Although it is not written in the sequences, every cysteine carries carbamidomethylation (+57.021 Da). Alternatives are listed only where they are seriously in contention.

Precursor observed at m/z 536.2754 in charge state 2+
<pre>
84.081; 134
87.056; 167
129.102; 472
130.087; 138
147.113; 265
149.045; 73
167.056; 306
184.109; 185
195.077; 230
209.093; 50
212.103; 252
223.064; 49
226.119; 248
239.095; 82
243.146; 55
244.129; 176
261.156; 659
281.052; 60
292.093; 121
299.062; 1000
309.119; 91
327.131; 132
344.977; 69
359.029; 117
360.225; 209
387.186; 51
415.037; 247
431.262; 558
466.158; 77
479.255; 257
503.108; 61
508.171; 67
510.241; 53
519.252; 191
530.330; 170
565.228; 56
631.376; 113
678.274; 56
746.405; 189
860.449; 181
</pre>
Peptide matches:
1. NPNDTVAVNK (confidence 99%)
Modified residues: none
Calculated monoisotopic mass: 1070.5356 Da
Backbone bonds with an ion: 9 of 9
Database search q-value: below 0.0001
Precursor neutral mass: 1070.536 Da
Order taken from the database: none
Fragment assignments: 261.156 is y2, 431.262 is y4, 129.102 is y1-H2O, 147.113 is y1, 479.255 is y9++, 212.103 is b2, 195.077 is b2-NH3, 360.225 is y3, 746.405 is y7, 184.109 is a2, 860.449 is y8, 244.129 is y2-NH3, 530.330 is y5, 87.056 is a1, 130.087 is y1-NH3, 84.081 is immonium K-NH3, 327.131 is internal-PND, 631.376 is y6, 309.119 is b3-NH3, 243.146 is y2-H2O, 387.186 is internal-DTVA

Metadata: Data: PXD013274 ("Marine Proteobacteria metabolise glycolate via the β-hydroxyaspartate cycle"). Species sampled: Paracoccus denitrificans PD1222. Recorded for this sample: strain: PD1222; material: cells; time: mid-exponential phase; extract: SDS lysate, tryptic peptides (SP3). The protease here was trypsin. What were the spectra measured on? Q Exactive.